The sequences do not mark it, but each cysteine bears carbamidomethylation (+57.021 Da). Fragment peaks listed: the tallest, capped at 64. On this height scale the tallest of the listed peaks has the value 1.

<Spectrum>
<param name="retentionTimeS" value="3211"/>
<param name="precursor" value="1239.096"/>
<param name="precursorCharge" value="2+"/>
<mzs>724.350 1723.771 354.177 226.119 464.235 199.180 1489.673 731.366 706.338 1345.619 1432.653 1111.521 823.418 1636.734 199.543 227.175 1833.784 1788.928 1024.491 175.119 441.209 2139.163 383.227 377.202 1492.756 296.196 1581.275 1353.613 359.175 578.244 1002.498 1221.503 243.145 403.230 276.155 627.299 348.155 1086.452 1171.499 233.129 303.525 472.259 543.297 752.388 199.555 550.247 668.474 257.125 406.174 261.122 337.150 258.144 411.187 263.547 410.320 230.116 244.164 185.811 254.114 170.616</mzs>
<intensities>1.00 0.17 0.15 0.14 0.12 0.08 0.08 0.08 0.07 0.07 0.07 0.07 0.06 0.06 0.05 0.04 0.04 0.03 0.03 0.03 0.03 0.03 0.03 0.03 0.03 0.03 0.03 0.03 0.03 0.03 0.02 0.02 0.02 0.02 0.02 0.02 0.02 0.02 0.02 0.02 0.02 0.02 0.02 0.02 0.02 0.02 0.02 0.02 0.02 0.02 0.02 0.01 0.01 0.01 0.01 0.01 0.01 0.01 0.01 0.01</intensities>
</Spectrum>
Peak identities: y6 = 724.350 | y16 = 1723.771 | int. PQQ = 354.177 | int. PQ = 226.119 | y4 = 464.235 | a2 = 199.180 | y14 = 1489.673 | y6-H2O = 706.338 | y12 = 1345.619 | y13 = 1432.653 | y10 = 1111.521 | y7 = 823.418 | y15 = 1636.734 | b2 = 227.175 | y9 = 1024.491 | int. SPQQ = 441.209 | b4-H2O = 383.227 | y3 = 377.202 | b3-H2O = 296.196 | int. PYSTE = 578.244 | y2 = 276.155 | y5 = 627.299 | int. PYS = 348.155 | int. PY-CO = 233.129 | int. QQ = 257.125 | int. PY = 261.122 | y2-H2O = 258.144
Best candidate: IISSPQQSFGSSFSSNVPYSTEK
Certainty: 99%
Mods: none
Intensity explained: 77%
Backbone bonds with an ion: 14 of 22
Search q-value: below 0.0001
Protein match: Putative synapsin (A0A3Q0KL50)
Organism: Schistosoma mansoni
Order not shown by the fragments: S3-Q7, S12-F13, S15-N16, E22-K23

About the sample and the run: The sample was prepared from Schistosoma mansoni. Recorded for this sample: material: esophageal fragment; time: adult, 45 days after mouse infection. The digestion used trypsin.